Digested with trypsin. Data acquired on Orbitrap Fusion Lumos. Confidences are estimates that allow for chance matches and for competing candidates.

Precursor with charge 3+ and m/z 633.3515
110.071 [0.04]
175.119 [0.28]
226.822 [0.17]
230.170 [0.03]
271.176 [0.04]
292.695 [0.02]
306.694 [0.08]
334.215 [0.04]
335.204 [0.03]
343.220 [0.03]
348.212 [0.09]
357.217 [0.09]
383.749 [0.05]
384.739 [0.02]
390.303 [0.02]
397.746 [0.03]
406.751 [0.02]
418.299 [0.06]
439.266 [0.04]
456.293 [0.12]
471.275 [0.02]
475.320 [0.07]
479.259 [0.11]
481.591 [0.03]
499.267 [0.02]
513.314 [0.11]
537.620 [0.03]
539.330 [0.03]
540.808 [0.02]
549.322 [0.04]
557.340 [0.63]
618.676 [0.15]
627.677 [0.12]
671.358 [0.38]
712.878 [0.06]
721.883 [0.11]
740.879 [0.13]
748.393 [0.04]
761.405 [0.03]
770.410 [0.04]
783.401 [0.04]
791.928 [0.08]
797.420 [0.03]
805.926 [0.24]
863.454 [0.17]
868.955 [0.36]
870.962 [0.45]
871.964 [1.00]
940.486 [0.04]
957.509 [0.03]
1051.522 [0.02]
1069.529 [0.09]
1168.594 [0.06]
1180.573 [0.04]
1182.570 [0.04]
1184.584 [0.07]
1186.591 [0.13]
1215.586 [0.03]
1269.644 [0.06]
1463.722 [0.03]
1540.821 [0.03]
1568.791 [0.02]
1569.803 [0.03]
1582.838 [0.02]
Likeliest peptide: (tmtpro)-IGHTVEREDTPAIR
Confidence: 99%
Mods: a TMTpro tag on the N-terminus
Theoretical neutral mass: 1897.0342 Da
Explained intensity: 51%
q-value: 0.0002
Peak labels: 557.340 y5, 671.358 b9++, 175.119 y1, 805.926 b12++, 740.879 y13++, 456.293 y4, 627.677 precursor-NH3+++, 479.259 y8++, 721.883 b10++, 1069.529 y9-NH3, 357.217 b4++, 348.212 b4-H2O++, 306.694 b3++, 475.320 b2, 418.299 b1, 1168.594 y10-NH3, 1269.644 y11-NH3, 712.878 b10-H2O++, 783.401 y7-H2O, 439.266 y4-NH3, 940.486 y8-NH3, 770.410 b11++, 110.071 H immonium, 271.176 y2-NH3, 549.322 b7++, 957.509 y8, 797.420 b12-NH3++, 1463.722 y13-NH3, 761.405 b11-H2O++, 397.746 b5-H2O++, 539.330 y5-H2O, 390.303 a1, 471.275 b6++, 406.751 b5++, 540.808 b7-NH3++